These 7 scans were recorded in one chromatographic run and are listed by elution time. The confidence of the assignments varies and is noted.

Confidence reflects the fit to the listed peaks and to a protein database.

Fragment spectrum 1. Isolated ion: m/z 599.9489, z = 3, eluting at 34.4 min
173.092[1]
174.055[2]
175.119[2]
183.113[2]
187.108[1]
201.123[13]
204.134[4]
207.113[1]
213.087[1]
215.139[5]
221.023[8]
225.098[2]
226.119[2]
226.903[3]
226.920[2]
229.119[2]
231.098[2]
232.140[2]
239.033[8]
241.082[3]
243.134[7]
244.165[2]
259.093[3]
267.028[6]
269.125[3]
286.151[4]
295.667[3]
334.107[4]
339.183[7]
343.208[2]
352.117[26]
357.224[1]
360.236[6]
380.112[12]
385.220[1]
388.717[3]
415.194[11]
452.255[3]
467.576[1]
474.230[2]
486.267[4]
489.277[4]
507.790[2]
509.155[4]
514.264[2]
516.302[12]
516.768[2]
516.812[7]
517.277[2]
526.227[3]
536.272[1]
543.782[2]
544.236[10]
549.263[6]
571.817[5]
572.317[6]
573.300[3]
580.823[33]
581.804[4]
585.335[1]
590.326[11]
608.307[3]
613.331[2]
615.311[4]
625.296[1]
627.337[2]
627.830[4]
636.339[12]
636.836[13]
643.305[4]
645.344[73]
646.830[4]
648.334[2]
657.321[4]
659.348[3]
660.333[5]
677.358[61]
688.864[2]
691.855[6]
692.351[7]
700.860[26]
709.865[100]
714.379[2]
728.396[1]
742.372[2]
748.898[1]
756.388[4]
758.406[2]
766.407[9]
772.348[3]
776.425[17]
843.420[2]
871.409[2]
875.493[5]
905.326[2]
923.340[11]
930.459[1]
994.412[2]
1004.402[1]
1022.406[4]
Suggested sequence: C(triox)DLEEERVVSTERGK
ID confidence: 0.85
Assigned peaks: {"187.11": "y2-NH3", "201.12": "int(DL-CO)", "204.13": "y2", "213.09": "int(TE-H2O)", "215.14": "int(LE-CO)", "229.12": "int(DL)", "231.10": "int(TE)", "239.03": "a2", "241.08": "int(EE-H2O)", "243.13": "int(LE)", "259.09": "int(EE)", "267.03": "b2", "286.15": "int(ER)", "295.67": "y5²⁺", "339.18": "y6²⁺", "343.21": "y3-NH3", "352.12": "a3", "360.24": "y3", "380.11": "b3", "385.22": "int(ERV)", "388.72": "y7²⁺", "415.19": "int(EER)", "474.23": "int(STER)", "489.28": "y4", "507.79": "y9-NH3²⁺", "509.16": "b4", "514.26": "int(EERV)", "516.30": "y9²⁺", "544.24": "int(EEER)", "571.82": "y10-H2O²⁺", "572.32": "y5-H2O", "573.30": "y5-NH3", "580.82": "y10²⁺", "590.33": "y5", "636.34": "y11-H2O²⁺", "636.84": "y11-NH3²⁺", "645.34": "y11²⁺", "659.35": "y6-H2O", "660.33": "y6-NH3", "677.36": "y6", "700.86": "y12-H2O²⁺", "709.87": "y12²⁺", "766.41": "y13²⁺", "776.43": "y7", "875.49": "y8", "905.33": "b7-H2O", "923.34": "b7", "994.41": "a8", "1004.40": "b8-H2O", "1022.41": "b8"}

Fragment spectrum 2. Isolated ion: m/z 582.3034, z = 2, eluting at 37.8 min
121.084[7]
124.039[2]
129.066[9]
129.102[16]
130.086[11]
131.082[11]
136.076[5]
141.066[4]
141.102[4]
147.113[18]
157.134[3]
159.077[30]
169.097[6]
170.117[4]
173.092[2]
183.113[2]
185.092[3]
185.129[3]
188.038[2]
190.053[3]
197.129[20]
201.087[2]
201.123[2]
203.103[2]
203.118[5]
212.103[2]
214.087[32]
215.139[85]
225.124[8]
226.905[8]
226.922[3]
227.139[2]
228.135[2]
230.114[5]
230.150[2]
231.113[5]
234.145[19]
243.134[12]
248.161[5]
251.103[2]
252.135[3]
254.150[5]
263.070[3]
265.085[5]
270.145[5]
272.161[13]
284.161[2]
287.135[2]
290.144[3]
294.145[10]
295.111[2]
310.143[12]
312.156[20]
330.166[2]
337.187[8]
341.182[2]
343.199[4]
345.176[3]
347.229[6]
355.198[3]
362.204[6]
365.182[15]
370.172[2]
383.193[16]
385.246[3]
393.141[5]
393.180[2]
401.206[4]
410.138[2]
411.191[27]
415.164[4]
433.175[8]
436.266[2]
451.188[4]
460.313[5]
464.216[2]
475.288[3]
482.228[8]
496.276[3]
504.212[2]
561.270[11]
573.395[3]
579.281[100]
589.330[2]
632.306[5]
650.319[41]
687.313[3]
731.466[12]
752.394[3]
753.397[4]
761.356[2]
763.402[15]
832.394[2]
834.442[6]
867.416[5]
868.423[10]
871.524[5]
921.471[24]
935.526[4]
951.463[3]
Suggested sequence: EISALAPATM(diox)K
ID confidence: 0.90
Assigned peaks: {"129.10": "y1-H2O", "130.09": "y1-NH3", "131.08": "int(SA-CO)", "141.07": "int(SA-H2O)", "141.10": "int(AP-CO)", "147.11": "y1", "157.13": "int(AL-CO)", "159.08": "int(SA)", "169.10": "int(AP)", "173.09": "int(AT)", "183.11": "int(IS-H2O)", "185.13": "int(AL)", "201.12": "int(IS)", "215.14": "a2", "225.12": "b2-H2O", "243.13": "b2", "252.14": "int(PAT-H2O)", "254.15": "int(ISA-H2O)", "265.09": "int(TM(diox))", "270.15": "int(PAT)", "272.16": "int(ISA)", "290.14": "y5²⁺", "310.14": "y2", "312.16": "b3-H2O", "330.17": "b3", "341.18": "int(APAT)", "343.20": "int(SALA)", "383.19": "b4-H2O", "385.25": "int(ISAL)", "393.18": "y3-H2O", "401.21": "b4", "411.19": "y3", "433.18": "int(PATM(diox))", "464.22": "y4-H2O", "482.23": "y4", "496.28": "b5-H2O", "561.27": "y5-H2O", "579.28": "y5", "632.31": "y6-H2O", "650.32": "y6", "763.40": "y7", "834.44": "y8", "921.47": "y9"}

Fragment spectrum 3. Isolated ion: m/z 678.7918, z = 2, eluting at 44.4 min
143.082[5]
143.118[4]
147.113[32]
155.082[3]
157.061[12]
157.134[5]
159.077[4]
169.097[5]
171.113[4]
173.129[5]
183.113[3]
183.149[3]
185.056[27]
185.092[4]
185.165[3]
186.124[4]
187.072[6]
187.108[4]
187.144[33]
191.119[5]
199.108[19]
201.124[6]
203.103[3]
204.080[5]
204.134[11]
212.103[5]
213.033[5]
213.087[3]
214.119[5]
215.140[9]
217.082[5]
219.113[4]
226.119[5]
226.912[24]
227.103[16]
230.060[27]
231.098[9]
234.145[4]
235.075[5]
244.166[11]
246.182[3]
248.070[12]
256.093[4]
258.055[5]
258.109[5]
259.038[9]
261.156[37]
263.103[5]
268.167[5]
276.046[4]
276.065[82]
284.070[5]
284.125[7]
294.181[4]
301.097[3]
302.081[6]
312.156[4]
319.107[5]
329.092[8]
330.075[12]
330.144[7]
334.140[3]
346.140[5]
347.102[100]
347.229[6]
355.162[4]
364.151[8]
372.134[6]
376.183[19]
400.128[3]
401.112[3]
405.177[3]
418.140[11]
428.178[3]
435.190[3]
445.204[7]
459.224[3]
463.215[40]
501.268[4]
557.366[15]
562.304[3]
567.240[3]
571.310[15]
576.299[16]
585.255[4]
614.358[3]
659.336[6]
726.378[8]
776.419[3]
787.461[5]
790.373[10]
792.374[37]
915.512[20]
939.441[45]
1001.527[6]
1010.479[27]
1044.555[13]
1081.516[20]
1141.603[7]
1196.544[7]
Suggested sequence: C(cam)DAAFDTLSDGGK
ID confidence: 0.99
Assigned peaks: {"143.08": "int(AA)", "147.11": "y1", "159.08": "int(DA-CO)", "173.13": "int(LS-CO)", "183.11": "int(LS-H2O)", "186.12": "y2-H2O", "187.07": "int(DA)", "187.11": "y2-NH3", "187.14": "int(TL-CO)", "191.12": "int(AF-CO)", "201.12": "int(LS)", "204.13": "y2", "215.14": "int(TL)", "217.08": "int(DT)", "219.11": "int(AF)", "248.07": "a2", "258.06": "b2-H2O", "258.11": "int(DAA)", "261.16": "y3", "263.10": "int(FD)", "276.07": "b2", "319.11": "a3", "329.09": "b3-H2O", "334.14": "int(AFD)", "346.14": "int(FDT-H2O)", "347.10": "b3", "364.15": "int(FDT)", "376.18": "y4", "400.13": "b4-H2O", "405.18": "int(DAAF)", "418.14": "b4", "435.19": "int(AFDT)", "445.20": "y5-H2O", "463.22": "y5", "576.30": "y6", "659.34": "y7-H2O", "792.37": "y8", "939.44": "y9", "1010.48": "y10", "1081.52": "y11", "1196.54": "y12"}

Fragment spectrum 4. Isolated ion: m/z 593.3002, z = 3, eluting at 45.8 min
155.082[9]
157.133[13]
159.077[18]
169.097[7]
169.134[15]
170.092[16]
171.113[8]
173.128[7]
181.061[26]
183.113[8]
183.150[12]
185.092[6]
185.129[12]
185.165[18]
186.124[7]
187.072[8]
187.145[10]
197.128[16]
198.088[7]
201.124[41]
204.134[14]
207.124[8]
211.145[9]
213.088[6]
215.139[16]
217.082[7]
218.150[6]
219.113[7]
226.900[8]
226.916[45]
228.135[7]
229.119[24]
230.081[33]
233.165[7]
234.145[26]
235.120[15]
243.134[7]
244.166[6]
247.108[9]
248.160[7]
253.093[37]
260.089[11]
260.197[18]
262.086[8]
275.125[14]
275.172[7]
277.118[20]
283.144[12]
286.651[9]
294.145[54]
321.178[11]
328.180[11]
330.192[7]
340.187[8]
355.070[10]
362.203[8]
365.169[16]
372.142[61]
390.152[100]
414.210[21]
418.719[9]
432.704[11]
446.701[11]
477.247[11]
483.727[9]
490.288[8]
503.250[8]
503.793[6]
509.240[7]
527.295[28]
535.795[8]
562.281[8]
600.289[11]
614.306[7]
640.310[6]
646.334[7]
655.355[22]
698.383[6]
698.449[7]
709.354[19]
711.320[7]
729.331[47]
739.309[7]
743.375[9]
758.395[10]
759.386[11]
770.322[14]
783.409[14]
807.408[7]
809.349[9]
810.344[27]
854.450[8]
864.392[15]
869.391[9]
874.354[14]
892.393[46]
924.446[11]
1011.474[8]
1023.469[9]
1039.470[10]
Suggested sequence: RADALQAGASQFEASAGK
ID confidence: 0.90
Assigned peaks: {"186.12": "y2-H2O", "204.13": "y2", "275.17": "y3", "328.18": "b6²⁺", "362.20": "y4", "414.21": "b4", "418.72": "b9-H2O²⁺", "527.30": "b5", "562.28": "y6", "600.29": "b12-NH3²⁺", "655.36": "b6", "709.35": "y7", "783.41": "b8", "854.45": "b9", "924.45": "y9"}

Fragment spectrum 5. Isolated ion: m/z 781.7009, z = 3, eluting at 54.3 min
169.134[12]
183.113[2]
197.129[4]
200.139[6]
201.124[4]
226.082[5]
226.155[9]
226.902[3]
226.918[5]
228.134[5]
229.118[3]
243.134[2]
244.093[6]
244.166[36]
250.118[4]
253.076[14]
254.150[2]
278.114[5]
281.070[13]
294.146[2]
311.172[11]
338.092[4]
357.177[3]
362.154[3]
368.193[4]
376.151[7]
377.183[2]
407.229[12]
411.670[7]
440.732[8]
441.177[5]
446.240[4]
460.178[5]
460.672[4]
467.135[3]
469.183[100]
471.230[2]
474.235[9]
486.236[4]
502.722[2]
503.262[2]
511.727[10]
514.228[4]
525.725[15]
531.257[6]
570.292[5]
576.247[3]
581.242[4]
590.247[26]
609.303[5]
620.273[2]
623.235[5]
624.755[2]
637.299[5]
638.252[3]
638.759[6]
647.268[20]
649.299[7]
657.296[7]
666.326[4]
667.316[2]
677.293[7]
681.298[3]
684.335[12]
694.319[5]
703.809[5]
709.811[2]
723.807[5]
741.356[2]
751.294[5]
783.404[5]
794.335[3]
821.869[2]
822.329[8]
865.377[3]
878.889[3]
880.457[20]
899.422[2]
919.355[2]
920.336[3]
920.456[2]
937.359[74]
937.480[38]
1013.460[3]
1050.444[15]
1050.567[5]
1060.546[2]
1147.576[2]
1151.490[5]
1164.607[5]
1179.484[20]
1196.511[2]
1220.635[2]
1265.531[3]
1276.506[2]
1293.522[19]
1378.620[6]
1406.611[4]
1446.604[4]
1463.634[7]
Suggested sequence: C(pyrocam)HGERQADIENLGPVNYYPK
ID confidence: 0.75
Assigned peaks: {"169.13": "int(PV-CO)", "197.13": "int(PV)", "200.14": "int(NL-CO)", "201.12": "int(DI-CO)", "226.08": "int(EN-H2O)", "226.16": "y2-H2O", "228.13": "int(NL)", "229.12": "int(DI)", "243.13": "int(IE)", "244.09": "int(EN)", "244.17": "y2", "250.12": "int(NY-CO)", "253.08": "a2", "254.15": "int(GPV)", "278.11": "int(NY)", "281.07": "b2", "311.17": "int(PVN)", "338.09": "b3", "357.18": "int(IEN)", "368.19": "int(GPVN)", "376.15": "b6²⁺", "377.18": "int(VNY)", "407.23": "y3", "411.67": "b7²⁺", "440.73": "y7²⁺", "441.18": "int(NYY)", "460.18": "b8-H2O²⁺", "460.67": "b8-NH3²⁺", "467.14": "b4", "469.18": "b8²⁺", "471.23": "int(GERQ)", "474.24": "int(PVNY)", "525.73": "b9²⁺", "570.29": "y4", "581.24": "b10-H2O²⁺", "590.25": "b10²⁺", "623.24": "b5", "637.30": "int(PVNYY)", "638.76": "b11-NH3²⁺", "647.27": "b11²⁺", "667.32": "y5-NH3", "684.34": "y5", "703.81": "b12²⁺", "723.81": "b13-NH3²⁺", "751.29": "b6", "783.40": "y6", "794.34": "a7", "821.87": "b15-NH3²⁺", "822.33": "b7", "878.89": "b16-NH3²⁺", "880.46": "y7", "919.36": "b8-H2O", "920.34": "b8-NH3", "920.46": "y8-NH3", "937.36": "b8", "937.48": "y8", "1050.44": "b9", "1050.57": "y9", "1147.58": "y10-NH3", "1151.49": "a10", "1164.61": "y10", "1179.48": "b10", "1265.53": "a11", "1276.51": "b11-NH3", "1293.52": "b11", "1378.62": "a12", "1406.61": "b12", "1446.60": "b13-NH3", "1463.63": "b13"}

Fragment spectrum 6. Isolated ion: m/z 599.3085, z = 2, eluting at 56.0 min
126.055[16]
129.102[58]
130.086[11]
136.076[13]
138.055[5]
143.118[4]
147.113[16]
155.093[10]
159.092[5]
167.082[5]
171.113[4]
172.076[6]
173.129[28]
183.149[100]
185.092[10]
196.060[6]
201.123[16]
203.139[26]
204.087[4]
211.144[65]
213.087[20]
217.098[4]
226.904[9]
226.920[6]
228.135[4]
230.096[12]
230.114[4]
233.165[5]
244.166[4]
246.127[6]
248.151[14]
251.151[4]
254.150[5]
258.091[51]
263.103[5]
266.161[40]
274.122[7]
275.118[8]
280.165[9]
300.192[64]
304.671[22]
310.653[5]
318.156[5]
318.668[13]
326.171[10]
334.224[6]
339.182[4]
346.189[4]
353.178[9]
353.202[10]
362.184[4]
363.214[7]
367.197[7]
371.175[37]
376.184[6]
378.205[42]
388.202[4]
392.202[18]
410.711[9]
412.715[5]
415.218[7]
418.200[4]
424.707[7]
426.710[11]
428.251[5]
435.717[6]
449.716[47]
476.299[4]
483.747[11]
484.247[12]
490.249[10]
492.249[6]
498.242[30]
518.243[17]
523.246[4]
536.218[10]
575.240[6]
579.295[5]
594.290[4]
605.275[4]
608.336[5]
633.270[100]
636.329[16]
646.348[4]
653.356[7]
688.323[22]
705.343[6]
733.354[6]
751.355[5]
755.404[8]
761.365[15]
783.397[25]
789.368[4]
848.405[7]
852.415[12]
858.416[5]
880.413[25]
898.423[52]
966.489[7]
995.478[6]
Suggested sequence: HKPC(cam)LFDPLA
ID confidence: 0.99
Assigned peaks: {"203.14": "y2", "248.15": "b2-H2O", "266.16": "b2", "300.19": "y3", "318.67": "b5²⁺", "326.17": "int(DPL)", "346.19": "b3-NH3", "363.21": "b3", "371.18": "int(PC(cam)L)", "376.18": "int(LFD)", "392.20": "b6²⁺", "415.22": "y4", "449.72": "b7²⁺", "498.24": "b8²⁺", "518.24": "int(PC(cam)LF)", "523.25": "b4", "536.22": "int(C(cam)LFD)", "608.34": "a5", "633.27": "int(PC(cam)LFD)", "636.33": "b5", "755.40": "a6", "783.40": "b6", "880.41": "b7-H2O", "898.42": "b7", "995.48": "b8"}

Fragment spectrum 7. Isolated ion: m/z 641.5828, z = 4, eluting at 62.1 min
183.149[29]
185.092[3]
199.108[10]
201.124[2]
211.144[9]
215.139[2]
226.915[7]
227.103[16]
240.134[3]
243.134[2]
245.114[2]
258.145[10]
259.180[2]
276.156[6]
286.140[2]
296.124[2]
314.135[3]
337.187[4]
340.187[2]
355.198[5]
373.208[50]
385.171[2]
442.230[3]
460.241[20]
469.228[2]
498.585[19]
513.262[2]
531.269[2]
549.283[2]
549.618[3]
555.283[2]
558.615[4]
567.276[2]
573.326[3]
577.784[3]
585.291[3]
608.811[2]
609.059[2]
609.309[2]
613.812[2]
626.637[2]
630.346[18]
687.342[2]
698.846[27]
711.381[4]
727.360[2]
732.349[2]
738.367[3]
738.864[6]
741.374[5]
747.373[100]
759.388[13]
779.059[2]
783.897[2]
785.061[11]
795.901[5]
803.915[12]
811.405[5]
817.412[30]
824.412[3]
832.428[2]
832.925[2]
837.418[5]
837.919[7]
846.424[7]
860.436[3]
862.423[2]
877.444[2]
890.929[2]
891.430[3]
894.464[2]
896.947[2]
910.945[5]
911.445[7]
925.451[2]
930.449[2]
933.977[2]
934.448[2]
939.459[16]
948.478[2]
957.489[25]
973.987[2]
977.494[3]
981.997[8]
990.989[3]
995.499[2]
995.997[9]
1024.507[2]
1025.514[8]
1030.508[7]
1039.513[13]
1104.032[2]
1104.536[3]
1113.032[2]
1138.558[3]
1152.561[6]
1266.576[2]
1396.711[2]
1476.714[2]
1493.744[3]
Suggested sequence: IPIEELYRRYGTDPTQ(deam)GLSPEK
ID confidence: 0.99
Assigned peaks: {"183.15": "a2", "185.09": "int(SP)", "199.11": "int(PT)", "201.12": "int(LS)", "211.14": "b2", "215.14": "int(IE-CO)", "227.10": "int(PE)", "243.13": "int(IE)", "258.15": "y2-H2O", "276.16": "y2", "296.12": "int(TDP-H2O)", "314.14": "int(TDP)", "340.19": "int(PIE)", "355.20": "y3-H2O", "373.21": "y3", "385.17": "int(PTQ(deam)G)", "442.23": "y4-H2O", "460.24": "y4", "469.23": "int(PIEE)", "573.33": "y5", "585.29": "int(PTQ(deam)GLS)", "630.35": "y6", "741.37": "y7-H2O", "747.37": "y19³⁺", "759.39": "y7", "785.06": "y20³⁺", "803.92": "b13²⁺", "817.41": "y21³⁺", "860.44": "y8", "957.49": "y9", "996.00": "b17²⁺"}

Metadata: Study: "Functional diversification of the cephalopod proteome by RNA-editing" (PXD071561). Organism: Doryteuthis pealeii. The study examines how extensive ADAR-mediated RNA editing in the squid Doryteuthis pealeii diversifies its proteome. Recoded peptides were measured by quantitative proteomics, together with acetylation, ADP-ribosylation and ubiquitin enrichments and matching abundance runs, to assess effects on protein stability, localization, modifications and activity. Peptides were produced with trypsin as the protease. Instrument and fragmentation method: Orbitrap Exploris 480, HCD.